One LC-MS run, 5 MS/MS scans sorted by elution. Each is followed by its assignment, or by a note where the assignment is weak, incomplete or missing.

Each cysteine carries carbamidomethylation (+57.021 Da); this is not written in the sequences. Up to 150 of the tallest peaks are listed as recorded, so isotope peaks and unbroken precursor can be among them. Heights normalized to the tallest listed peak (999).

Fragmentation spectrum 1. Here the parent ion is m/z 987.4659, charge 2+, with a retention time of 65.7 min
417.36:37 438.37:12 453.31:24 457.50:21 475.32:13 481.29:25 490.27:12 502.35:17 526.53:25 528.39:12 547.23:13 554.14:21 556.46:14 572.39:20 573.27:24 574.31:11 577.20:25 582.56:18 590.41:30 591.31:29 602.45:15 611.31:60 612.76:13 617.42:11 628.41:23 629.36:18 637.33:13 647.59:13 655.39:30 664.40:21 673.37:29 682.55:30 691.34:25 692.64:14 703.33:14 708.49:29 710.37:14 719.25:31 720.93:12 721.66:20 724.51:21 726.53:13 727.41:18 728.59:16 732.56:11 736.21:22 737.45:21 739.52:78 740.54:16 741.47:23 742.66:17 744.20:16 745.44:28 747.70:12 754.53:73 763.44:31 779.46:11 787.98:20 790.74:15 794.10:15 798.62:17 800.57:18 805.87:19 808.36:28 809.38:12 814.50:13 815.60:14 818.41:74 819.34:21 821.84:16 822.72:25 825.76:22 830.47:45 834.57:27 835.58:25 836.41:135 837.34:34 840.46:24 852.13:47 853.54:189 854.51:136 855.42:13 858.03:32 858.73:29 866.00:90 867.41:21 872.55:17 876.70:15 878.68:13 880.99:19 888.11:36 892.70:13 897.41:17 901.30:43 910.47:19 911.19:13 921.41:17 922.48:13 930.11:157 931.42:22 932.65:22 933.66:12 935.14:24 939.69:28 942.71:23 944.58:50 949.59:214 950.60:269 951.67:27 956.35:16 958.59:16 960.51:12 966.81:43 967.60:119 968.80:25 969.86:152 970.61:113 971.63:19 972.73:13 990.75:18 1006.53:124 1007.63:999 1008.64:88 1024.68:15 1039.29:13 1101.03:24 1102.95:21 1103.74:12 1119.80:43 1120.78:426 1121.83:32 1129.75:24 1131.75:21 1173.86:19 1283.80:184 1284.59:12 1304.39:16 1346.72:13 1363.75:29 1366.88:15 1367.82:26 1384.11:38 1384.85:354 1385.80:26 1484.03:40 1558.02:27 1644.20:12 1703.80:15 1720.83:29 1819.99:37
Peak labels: y3 +YVK[Label:13C(6)15N(2)] at 417.36, y5 +GH at 611.31, y6 +A at 682.55, y7 +G at 739.52, y8 +N at 853.54, y9 +P at 950.60, y10 +G at 1007.63, y11 +I at 1120.78, y12 +Y at 1283.80, y13 +T at 1384.85, y14 +V at 1484.03, y16(2+) +SC at 866.00, y18(2+) +GA at 930.11, b6 at 590.41, b7 +T at 691.34, b9 +YI at 967.60, b14 at 1363.75, b17 +GHY at 1720.83, b18 +V at 1819.99, y6-H2O at 664.40, y9-H2O at 932.65, y13-NH3 at 1367.82, b6-H2O at 572.39, b7-H2O at 673.37, b8-H2O at 836.41, b9-H2O at 949.59, b10-H2O at 1006.53, y7 M+1 at 740.54, b8-H2O M+1 at 837.34, y9-H2O M+1 at 933.66, y9 M+1 at 951.67, y10 M+1 at 1008.64, y11 M+1 at 1121.83, y13 M+1 at 1385.80
Proposed peptide: DGASCVTYIGPNGAGHYVK[Label:13C(6)15N(2)] - confident, 99%
Precursor mass error: -1.0 ppm; Bonds covered: 15 of 18; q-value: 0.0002; Measured neutral mass: 1972.917 Da

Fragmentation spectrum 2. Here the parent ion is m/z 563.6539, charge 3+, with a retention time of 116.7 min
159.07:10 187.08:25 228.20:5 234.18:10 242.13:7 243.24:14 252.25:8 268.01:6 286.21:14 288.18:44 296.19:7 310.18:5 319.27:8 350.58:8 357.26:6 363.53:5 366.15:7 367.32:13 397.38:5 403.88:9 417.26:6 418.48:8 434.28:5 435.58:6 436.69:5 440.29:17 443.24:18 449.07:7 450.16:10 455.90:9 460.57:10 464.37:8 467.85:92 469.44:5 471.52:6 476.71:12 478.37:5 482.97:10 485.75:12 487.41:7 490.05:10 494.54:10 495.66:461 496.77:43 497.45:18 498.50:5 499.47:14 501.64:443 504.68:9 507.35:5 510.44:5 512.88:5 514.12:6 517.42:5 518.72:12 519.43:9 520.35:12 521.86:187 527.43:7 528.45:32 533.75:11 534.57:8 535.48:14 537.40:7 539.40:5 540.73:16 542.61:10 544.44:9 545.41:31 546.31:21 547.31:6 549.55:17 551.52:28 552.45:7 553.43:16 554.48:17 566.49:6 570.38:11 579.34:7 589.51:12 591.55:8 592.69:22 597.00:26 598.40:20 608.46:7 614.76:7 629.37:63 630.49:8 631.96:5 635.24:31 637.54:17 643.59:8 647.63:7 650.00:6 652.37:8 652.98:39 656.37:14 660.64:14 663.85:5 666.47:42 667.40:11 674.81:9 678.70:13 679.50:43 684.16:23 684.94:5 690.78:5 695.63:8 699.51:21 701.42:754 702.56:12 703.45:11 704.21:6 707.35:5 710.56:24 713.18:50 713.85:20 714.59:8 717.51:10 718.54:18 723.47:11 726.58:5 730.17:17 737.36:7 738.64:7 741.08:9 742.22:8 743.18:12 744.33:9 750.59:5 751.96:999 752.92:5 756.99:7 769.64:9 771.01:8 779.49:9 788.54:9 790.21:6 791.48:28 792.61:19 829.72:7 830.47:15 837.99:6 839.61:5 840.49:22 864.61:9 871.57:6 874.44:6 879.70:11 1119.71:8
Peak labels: y6 at 679.50, y9(2+) +LHL at 521.86, y11(2+) +FD at 652.98, y12(2+) +P at 701.42, y12(3+) at 467.85, y13(2+) +T at 751.96, y13(3+) at 501.64, b2 +SV at 187.08, b3 +T at 288.18, y13-H2O(3+) at 495.66, b6-H2O at 629.37, b11-H2O(2+) at 597.00, b13-H2O(2+) at 710.56, b6-H2O M+1 at 630.49
Proposed peptide: SVTPFDLHLISINPK[Label:13C(6)15N(2)] - probable, 90%
Precursor mass error: +0.6 ppm; Bonds covered: 5 of 14; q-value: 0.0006; Measured neutral mass: 1687.940 Da

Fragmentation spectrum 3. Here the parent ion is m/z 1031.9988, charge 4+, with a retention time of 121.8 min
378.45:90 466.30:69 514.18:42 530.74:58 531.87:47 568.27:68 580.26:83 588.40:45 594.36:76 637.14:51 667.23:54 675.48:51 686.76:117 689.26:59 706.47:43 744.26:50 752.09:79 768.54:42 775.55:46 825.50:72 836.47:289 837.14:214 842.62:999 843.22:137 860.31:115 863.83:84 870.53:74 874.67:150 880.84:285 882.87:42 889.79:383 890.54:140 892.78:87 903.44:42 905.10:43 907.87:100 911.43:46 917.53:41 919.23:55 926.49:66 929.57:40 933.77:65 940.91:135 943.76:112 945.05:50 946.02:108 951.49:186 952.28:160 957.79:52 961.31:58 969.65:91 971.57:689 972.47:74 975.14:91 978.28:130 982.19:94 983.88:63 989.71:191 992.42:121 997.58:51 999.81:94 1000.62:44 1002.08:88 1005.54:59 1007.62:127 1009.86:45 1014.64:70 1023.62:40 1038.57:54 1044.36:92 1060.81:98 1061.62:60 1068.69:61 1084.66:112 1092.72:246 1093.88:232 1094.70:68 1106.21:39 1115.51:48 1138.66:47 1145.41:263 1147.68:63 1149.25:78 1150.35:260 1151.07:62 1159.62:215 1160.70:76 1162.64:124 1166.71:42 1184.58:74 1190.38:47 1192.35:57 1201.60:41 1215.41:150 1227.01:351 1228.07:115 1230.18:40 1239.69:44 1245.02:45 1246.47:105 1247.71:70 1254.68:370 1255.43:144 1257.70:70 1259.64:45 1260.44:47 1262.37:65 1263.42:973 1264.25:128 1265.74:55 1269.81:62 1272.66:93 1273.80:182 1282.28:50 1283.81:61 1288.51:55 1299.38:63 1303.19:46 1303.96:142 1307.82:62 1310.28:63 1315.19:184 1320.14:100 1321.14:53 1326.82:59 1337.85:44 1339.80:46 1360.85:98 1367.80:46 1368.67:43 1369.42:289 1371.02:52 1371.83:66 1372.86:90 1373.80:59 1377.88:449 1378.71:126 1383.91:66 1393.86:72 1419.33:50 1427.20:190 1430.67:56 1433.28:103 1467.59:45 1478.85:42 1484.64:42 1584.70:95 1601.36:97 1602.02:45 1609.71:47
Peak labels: y6 at 706.47, y13 at 1478.85, y16(2+) +PMA at 889.79, y19(2+) +NEY at 1092.72, y20(2+) +N[Deamidated] at 1150.35, y22(2+) +PE at 1263.42, y22(3+) at 842.62, y23(2+) +N at 1320.14, y24(2+) +D at 1377.88, y25(2+) +V at 1427.20, y26(3+) +L at 989.71, y32(3+) at 1227.01, b8 at 961.31, b10 +VV at 1159.62, b10(2+) at 580.26, b11 +L at 1272.66, b17(2+) at 971.57, b23-H2O(2+) at 1315.19, b10 M+1 at 1160.70
Proposed peptide: ALFDQDDRVVLVDNPEN[Deamidated]NEYPMAINSTNKDEVFVGR - unlikely, 20%; or ALFDQDDRVVLVDNPENNEYPMAIN[Deamidated]STNKDEVFVGR - unlikely, 15%; or ALFDQDDRVVLVDNPENNEYPMAINSTN[Deamidated]KDEVFVGR - unlikely, 15%; or ALFDQDDRVVLVDN[Deamidated]PENNEYPMAINSTNKDEVFVGR - unlikely, 10%; or none of these - possible, 40%
These differ only in where the modification sits.
Measured neutral mass: 4123.966 Da

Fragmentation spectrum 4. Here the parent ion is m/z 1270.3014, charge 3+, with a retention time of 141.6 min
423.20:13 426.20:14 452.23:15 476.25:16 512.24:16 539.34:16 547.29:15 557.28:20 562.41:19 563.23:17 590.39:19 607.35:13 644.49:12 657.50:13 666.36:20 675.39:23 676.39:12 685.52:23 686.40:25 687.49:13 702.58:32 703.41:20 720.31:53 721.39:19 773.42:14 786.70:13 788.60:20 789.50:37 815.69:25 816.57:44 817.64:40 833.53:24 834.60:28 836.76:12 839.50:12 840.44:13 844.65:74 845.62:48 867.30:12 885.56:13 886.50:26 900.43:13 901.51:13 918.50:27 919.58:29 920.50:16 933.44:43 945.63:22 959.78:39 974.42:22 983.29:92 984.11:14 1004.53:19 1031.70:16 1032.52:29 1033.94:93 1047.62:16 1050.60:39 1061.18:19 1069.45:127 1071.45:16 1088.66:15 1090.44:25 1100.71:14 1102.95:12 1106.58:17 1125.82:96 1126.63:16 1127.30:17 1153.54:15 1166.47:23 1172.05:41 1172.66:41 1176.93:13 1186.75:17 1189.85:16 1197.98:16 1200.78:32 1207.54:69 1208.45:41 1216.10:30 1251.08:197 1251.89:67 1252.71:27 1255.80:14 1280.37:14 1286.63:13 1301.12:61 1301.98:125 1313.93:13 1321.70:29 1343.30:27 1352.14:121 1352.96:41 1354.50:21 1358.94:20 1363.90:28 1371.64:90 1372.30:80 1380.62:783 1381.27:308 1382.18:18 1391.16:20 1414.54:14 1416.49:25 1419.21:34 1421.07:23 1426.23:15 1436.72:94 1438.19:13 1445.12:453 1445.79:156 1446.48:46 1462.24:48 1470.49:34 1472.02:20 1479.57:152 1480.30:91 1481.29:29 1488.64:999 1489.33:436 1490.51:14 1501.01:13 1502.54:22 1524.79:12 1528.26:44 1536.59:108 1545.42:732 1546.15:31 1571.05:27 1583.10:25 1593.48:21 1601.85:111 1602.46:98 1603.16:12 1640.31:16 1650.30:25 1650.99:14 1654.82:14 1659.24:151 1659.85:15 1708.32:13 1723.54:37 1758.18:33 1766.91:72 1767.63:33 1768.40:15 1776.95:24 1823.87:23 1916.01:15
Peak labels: y8 at 844.65, y11 +KID at 1200.78, y18(2+) at 983.29, y19(2+) +T at 1033.94, y20(2+) +A at 1069.45, y21(2+) +L at 1125.82, y23(2+) +SY at 1251.08, y24(2+) +T at 1301.98, y25(2+) +T at 1352.14, y26(2+) +G at 1380.62, y27(2+) +E at 1445.12, y28(2+) +S at 1488.64, y29(2+) +L at 1545.42, y30(2+) +L at 1601.85, y31(2+) +N at 1659.24, y32(2+) +E at 1723.54, y33(2+) +S at 1766.91, b6 at 720.31, b7 +L at 833.53, y26-H2O(2+) at 1371.64, y28-H2O(2+) at 1479.57, b9-NH3 at 1032.52, y29-H2O(2+) or y29-NH3(2+) at 1536.59, b6 M+1 at 721.39, y8 M+1 at 845.62
Proposed peptide: YLSENLLSEGTTSYLATTMTQ[Deamidated]STDKIDNALTNIAK - possible, 50%; or YLSENLLSEGTTSYLATTMTQSTDKIDNALTN[Deamidated]IAK - unlikely, 15%; or YLSENLLSEGTTSYLATTMTQSTDKIDN[Deamidated]ALTNIAK - unlikely, 15%; or none of these - unlikely, 20%
These differ only in where the modification sits.
Measured neutral mass: 3807.882 Da

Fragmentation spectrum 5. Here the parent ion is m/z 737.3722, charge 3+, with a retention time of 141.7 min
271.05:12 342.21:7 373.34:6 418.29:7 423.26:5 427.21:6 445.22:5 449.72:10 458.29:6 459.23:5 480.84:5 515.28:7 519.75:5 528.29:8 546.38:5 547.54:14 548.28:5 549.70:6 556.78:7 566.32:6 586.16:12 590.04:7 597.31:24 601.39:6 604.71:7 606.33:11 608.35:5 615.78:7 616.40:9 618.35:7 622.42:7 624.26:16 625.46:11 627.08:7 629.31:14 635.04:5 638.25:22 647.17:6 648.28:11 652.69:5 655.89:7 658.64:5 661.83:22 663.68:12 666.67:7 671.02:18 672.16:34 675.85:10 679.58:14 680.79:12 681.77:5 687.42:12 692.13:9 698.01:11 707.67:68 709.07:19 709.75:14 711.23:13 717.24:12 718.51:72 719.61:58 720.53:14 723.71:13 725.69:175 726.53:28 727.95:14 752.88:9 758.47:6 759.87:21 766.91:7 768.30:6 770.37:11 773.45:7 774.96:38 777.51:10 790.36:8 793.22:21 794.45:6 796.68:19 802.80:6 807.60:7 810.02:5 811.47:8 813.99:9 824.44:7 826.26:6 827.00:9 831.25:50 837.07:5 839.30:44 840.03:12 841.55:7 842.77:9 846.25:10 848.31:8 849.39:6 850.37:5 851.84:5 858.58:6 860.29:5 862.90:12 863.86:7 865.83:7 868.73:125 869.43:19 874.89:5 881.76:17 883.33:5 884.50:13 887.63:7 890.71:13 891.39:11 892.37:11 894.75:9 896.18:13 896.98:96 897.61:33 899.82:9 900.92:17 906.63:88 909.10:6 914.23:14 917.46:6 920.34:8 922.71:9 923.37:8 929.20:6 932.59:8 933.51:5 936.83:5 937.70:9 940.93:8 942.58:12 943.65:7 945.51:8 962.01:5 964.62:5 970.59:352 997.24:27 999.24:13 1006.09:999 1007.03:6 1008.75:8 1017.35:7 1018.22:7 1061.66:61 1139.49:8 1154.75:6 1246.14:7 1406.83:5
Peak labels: y11(2+) at 597.31, y13(2+) +LE at 718.51, y15(2+) +EI at 839.30, y16(2+) +D at 896.98, y17(2+) +F at 970.59, y18(2+) +A at 1006.09
Proposed peptide: AQAFDEILEGMTNAIQHSVK[Label:13C(6)15N(2)] - probable, 90%
Precursor mass error: +0.9 ppm; Bonds covered: 6 of 19; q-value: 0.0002; Measured neutral mass: 2209.095 Da

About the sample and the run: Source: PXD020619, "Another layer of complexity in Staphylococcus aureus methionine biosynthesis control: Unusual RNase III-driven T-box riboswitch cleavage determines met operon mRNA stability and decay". organism=Staphylococcus aureus subsp. aureus str. Newman. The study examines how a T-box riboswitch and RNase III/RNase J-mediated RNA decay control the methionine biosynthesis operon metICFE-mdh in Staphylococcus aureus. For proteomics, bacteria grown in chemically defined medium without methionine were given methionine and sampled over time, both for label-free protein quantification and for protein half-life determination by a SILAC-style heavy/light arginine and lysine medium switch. Enzyme: trypsin. Which fragmentation method? CID. Fragment m/z values are accurate only to about 0.5.